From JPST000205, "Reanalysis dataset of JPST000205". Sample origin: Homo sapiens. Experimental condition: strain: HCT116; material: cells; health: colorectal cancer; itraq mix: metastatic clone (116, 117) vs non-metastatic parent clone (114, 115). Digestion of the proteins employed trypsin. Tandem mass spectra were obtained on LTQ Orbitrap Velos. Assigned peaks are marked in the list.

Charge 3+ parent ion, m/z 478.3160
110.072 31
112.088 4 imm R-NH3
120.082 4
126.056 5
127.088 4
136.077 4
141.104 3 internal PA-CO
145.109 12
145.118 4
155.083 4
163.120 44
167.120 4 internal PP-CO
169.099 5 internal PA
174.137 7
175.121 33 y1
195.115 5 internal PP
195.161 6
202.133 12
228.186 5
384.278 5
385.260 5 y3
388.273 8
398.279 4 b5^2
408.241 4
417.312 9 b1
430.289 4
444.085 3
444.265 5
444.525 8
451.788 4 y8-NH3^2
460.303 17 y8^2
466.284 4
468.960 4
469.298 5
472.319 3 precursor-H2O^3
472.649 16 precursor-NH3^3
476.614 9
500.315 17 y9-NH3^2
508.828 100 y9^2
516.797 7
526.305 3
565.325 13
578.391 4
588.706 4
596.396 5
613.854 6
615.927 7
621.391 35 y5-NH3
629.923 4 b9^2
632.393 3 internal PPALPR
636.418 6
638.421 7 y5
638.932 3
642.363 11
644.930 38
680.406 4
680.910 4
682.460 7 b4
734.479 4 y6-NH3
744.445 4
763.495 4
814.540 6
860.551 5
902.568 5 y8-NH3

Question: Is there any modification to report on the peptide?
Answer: Yes: an iTRAQ 4-plex tag on the N-terminus and an iTRAQ 4-plex tag on K1.

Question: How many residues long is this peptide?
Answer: Length: 10 residues.

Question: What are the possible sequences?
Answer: [iTRAQ4plex]-K[iTRAQ4plex]PPALPRPIR, high

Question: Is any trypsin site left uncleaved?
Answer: None present.